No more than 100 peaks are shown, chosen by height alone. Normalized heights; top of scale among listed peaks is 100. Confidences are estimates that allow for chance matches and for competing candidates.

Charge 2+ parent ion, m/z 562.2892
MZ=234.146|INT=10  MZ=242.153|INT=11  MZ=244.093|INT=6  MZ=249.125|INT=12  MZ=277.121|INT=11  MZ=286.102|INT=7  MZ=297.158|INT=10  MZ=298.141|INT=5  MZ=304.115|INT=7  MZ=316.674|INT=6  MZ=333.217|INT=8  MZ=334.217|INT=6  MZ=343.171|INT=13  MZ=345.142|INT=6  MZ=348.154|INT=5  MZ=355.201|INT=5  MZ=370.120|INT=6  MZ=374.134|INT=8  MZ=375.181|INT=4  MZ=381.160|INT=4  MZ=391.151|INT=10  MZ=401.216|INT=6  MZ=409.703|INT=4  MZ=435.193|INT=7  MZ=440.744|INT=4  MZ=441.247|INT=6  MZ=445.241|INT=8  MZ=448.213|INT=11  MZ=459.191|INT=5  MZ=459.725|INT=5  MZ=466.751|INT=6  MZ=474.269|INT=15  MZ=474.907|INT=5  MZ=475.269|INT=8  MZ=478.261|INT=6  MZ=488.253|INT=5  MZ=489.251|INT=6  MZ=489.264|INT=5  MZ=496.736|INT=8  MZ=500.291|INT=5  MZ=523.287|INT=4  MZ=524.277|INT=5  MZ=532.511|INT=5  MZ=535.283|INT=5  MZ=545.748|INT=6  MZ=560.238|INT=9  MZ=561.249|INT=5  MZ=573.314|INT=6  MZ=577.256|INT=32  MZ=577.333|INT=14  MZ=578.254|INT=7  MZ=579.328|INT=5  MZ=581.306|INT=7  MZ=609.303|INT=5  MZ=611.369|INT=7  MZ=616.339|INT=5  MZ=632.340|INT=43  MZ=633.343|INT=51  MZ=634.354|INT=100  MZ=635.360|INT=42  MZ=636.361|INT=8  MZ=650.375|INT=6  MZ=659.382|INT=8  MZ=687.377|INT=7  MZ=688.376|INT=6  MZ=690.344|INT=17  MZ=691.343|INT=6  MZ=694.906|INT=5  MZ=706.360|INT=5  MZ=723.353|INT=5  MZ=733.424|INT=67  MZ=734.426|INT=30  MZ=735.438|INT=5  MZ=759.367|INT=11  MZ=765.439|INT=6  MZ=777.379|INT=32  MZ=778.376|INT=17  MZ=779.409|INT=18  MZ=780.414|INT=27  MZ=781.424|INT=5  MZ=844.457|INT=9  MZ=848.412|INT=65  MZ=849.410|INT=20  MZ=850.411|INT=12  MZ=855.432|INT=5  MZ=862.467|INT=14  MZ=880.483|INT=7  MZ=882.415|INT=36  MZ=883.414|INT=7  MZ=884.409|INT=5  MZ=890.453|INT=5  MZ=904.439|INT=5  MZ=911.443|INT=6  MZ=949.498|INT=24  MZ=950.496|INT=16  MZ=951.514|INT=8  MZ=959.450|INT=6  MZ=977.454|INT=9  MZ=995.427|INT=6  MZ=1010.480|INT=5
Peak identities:
234.15 → y2
333.22 → y3
577.33 → y5
634.35 → y6
733.42 → y7
862.47 → y8
949.50 → y9
391.15 → b4
977.45 → b10
616.34 → y6-H2O
844.46 → y8-H2O
244.09 → b3-H2O
959.45 → b10-H2O
286.10 → SSE-H2O internal
304.12 → SSE internal
401.22 → VGPF internal
635.36 → y6 13C
636.36 → y6 13C2
734.43 → y7 13C
950.50 → y9 13C
Potential peptides: {"SSSEVGPFVSK": "almost certain"}
Error: +7.2 ppm | Bond coverage: 8 of 10 | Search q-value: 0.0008 | Source protein: Methylglutaconyl-CoA hydratase, mitochondrial (AUH, Q13825) | Organism: Homo sapiens | Neutral mass: 1122.564 Da | Specificity: one end was not made by the enzyme

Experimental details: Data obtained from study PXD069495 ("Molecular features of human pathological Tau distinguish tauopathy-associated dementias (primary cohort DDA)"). The specimen is from Homo sapiens. Sample conditions: material: cerebral cortex; clinical group: Alzheimer disease; extract: sarkosyl-insoluble fraction. The digest was prepared with trypsin. Instrument for these spectra: timsTOF Pro.